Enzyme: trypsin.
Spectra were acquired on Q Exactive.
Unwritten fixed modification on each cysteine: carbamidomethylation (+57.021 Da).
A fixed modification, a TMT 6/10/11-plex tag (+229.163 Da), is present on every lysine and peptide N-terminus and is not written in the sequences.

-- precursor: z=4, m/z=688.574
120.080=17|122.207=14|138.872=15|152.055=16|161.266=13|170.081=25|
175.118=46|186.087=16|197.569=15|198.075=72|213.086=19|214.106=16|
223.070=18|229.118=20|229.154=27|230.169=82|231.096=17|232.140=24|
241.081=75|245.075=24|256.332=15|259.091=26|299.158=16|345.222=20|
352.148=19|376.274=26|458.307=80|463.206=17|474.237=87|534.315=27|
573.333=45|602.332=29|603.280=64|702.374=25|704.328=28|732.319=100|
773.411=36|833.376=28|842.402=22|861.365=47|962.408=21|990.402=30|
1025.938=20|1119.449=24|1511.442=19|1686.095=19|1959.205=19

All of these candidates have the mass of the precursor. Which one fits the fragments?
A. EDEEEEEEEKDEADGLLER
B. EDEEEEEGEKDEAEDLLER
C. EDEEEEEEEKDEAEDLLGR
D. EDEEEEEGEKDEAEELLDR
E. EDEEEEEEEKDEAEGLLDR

C (EDEEEEEEEKDEAEDLLGR).

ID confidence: almost certain
Ions assigned:
m/z 732.319: b4
m/z 474.237: b2
m/z 230.169: whole tag
m/z 458.307: y4
m/z 241.081: internal EE-18
m/z 603.280: b3
m/z 861.365: b5
m/z 175.118: y1
m/z 573.333: y5
m/z 773.411: y7
m/z 990.402: b6
m/z 602.332: internal EKD
m/z 704.328: a4
m/z 259.091: internal EE
m/z 702.374: y6
m/z 232.140: y2
m/z 245.075: internal DE
m/z 1119.449: b7
m/z 962.408: a6
m/z 345.222: y3
m/z 229.118: internal DL
m/z 231.096: internal EE-28